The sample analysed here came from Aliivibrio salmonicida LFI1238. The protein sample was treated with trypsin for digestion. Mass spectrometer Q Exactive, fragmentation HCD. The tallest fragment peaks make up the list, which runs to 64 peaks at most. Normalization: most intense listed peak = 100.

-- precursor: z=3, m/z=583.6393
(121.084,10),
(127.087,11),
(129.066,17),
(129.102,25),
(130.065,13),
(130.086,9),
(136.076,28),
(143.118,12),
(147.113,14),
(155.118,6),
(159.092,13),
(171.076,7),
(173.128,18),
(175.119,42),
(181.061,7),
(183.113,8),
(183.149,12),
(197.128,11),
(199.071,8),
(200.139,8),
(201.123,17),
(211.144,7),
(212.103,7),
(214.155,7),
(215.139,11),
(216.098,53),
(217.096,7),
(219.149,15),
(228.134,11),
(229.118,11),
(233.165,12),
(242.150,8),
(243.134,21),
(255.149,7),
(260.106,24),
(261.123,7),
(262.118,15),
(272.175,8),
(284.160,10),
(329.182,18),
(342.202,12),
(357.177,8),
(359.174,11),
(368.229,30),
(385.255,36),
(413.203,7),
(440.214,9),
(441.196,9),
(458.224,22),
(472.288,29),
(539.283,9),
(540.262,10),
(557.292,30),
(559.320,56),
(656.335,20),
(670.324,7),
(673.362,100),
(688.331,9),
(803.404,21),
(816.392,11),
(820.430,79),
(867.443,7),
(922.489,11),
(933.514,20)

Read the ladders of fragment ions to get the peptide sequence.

From precursor m/z 583.6393 and charge 3+, the neutral mass comes to 1747.896 Da.

y ions read from the C-terminal end; the starting point is water plus a proton (19.018):
y1 175.119: +156.101 = R
y3 385.255: +210.136 = tentatively L/I + P, order unknown
y4 472.288: +87.033 = S
y5 559.320: +87.032 = S
y6 673.362: +114.042 = N
y7 820.430: +147.068 = F
y8 933.514: +113.084 = L/I
From the end of the y ladder to the whole peptide (MH+): 815.39 = a gap, left open

In the b series, reading runs from the N-terminus and begins at a proton (1.007):
b2 216.098: +215.091 = tentatively N + T, or Q + S, order unknown
b3 329.182: +113.084 = L/I
b4 458.224: +129.042 = E
b5 557.292: +99.068 = V
b6 688.331: +131.039 = M
b7 816.392: +128.061 = Q

Putting the steps together: {215.091}LEVMQLFNSS{210.136}R. This is not a full sequence. Leu and Ile weigh the same, so both are written L.

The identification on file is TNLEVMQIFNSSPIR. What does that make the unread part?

The gap of 215.091 is TN, calculated 215.091.
The gap of 210.136 is PI, calculated 210.137.
Whole peptide: calculated 1747.893 Da, measured 1747.896.

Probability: 0.99
Annotated peaks:
673.36 → y6
820.43 → y7
559.32 → y5
216.10 → b2
175.12 → y1
385.26 → y3
557.29 → b5
368.23 → y3-17
472.29 → y4
260.11 → internal MQ
458.22 → b4
803.40 → y7-17
243.13 → internal LE
933.51 → y8
656.34 → y6-17
329.18 → b3
201.12 → internal EV-28
262.12 → internal FN
342.20 → internal LEV
183.15 → internal PI-28
816.39 → b7
229.12 → internal EV
228.13 → y4-17(2+)
215.14 → internal LE-28
359.17 → internal VMQ
540.26 → b5-17
441.20 → b4-17
440.21 → b4-18
688.33 → b6
539.28 → b5-18
242.15 → internal QI
357.18 → internal NLE
199.07 → b2-17
214.16 → internal QI-28
670.32 → b6-18
211.14 → internal PI